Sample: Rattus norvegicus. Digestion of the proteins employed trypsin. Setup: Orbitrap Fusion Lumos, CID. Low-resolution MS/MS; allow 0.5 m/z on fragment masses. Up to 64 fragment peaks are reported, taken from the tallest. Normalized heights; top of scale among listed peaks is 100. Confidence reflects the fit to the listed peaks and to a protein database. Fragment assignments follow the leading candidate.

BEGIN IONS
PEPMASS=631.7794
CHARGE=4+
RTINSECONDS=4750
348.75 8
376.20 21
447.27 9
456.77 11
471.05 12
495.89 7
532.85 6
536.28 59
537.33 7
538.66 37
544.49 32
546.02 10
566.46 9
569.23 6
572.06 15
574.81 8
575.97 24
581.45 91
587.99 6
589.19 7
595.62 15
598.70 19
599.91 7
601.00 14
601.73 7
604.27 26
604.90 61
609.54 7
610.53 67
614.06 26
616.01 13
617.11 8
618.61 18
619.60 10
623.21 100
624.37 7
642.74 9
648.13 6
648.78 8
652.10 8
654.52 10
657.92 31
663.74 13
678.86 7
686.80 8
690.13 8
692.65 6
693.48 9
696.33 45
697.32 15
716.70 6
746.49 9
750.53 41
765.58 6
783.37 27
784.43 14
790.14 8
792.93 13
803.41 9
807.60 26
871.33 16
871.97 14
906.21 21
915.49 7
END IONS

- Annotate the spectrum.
  376.20 y(1); 536.28 y(2); 696.33 y(3); 348.75 y(3)²⁺; 783.37 y(4); 792.93 y(10)²⁺; 746.49 b(5); 803.41 b(6); 544.49 b(8)²⁺; 750.53 b(11)²⁺; 807.60 b(12)²⁺; 538.66 b(12)³⁺; 871.33 b(13)²⁺; 581.45 b(13)³⁺; 610.53 b(14)³⁺; 537.33 y(2) 13C; 697.32 y(3) 13C; 784.43 y(4) 13C

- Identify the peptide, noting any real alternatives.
  #1 [TMT6plex]-VEC[Carbamidomethyl]GAGHFC[Carbamidomethyl]HDNQSC[Carbamidomethyl]C[Carbamidomethyl]K[TMT6plex]: 99%

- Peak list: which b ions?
  b5, b6, b8, b11, b12, b13 and b14.

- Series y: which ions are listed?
  y1, y2, y3, y4 and y10.

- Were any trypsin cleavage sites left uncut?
  Missed cleavages: none.